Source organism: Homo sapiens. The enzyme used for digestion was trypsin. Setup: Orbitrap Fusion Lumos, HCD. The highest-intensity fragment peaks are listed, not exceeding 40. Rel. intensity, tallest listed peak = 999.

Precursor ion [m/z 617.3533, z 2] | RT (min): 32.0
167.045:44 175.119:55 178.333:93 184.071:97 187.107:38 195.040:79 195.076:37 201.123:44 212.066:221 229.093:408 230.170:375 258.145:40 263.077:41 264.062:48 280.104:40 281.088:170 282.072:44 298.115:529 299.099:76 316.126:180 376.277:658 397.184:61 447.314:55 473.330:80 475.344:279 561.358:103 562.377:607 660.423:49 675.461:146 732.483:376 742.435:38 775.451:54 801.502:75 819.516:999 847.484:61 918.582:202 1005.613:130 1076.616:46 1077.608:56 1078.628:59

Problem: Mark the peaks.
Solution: int. SV = 187.107; int. LS = 201.123; b(2)-NH3 = 212.066; b(2) = 229.093; whole tag = 230.170; int. SGL = 258.145; b(3)-H2O = 298.115; b(3)-NH3 = 299.099; b(3) = 316.126; y(1) = 376.277; b(4)-H2O = 397.184; y(2) = 475.344; y(3) = 562.377; y(4) = 675.461; y(5) = 732.483; y(6)-H2O = 801.502; y(6) = 819.516; y(7) = 918.582; y(8) = 1005.613

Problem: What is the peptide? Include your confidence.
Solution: NNSVSGLSVK[+229.1629]
Certainty: 0.99

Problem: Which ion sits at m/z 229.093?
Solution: mz=229.093; ion=b(2); description=the first 2 residues (NN), charge 1+

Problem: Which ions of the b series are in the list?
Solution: b2 and b3.

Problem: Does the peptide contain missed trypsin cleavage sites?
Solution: Missed sites: 0.